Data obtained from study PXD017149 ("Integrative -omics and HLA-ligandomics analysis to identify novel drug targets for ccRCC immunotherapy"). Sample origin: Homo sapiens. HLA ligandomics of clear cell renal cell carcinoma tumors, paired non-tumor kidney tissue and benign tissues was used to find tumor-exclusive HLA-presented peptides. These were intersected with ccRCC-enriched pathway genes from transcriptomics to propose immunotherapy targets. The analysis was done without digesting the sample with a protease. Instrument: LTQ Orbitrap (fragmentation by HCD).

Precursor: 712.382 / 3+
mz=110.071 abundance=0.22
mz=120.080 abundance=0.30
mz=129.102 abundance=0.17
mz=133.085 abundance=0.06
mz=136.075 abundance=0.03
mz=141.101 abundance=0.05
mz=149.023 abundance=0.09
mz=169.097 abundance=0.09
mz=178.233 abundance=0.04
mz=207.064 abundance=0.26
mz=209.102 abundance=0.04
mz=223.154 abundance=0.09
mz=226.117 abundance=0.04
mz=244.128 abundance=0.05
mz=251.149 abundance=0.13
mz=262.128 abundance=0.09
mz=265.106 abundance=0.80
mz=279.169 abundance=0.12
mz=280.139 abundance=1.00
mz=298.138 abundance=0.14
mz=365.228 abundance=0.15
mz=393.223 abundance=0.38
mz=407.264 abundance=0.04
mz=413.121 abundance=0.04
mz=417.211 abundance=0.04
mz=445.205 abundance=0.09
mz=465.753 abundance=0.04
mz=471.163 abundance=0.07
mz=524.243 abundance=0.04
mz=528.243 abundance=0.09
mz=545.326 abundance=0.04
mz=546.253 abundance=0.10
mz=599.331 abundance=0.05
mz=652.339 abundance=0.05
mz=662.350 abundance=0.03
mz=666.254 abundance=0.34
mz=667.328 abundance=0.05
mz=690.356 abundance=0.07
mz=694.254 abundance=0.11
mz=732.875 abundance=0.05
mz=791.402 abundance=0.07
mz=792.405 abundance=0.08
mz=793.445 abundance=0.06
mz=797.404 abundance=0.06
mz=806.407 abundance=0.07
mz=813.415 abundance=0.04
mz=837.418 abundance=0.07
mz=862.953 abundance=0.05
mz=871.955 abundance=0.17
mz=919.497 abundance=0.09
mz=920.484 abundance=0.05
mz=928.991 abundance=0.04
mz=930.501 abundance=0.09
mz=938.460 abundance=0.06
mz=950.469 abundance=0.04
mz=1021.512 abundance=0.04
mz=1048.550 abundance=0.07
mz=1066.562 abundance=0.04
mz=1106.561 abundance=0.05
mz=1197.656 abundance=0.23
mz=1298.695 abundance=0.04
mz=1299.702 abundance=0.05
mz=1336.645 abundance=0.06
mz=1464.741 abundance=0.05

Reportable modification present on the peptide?
Modifications to report: none.

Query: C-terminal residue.
L/I, leucine or isoleucine.

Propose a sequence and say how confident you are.
AAHLPAEFTPAVHASLDKFL
Reliability: 0.99

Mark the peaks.
immonium H = 110.071 | immonium F = 120.080 | int. PA-CO = 141.101 | int. PA = 169.097 | int. AH = 209.102 | int. HL-CO = 223.154 | int. DK = 244.128 | int. HL = 251.149 | b3-H2O = 262.128 | y2 = 279.169 | b3 = 280.139 | int. PAE = 298.138 | a4 = 365.228 | b4 = 393.223 | y3 = 407.264 | int. FTPA = 417.211 | int. PAEF = 445.205 | y8^2+ = 465.753 | int. PAEFT = 546.253 | y11^2+ = 599.331 | b7 = 690.356 | y7 = 793.445 | b8 = 837.418 | y16-H2O^2+ = 862.953 | y16^2+ = 871.955 | y17-H2O^2+ = 919.497 | b18^2+ = 928.991 | y8 = 930.501 | b9 = 938.460 | b11 = 1106.561 | y11 = 1197.656 | y12 = 1298.695 | y12 isotope = 1299.702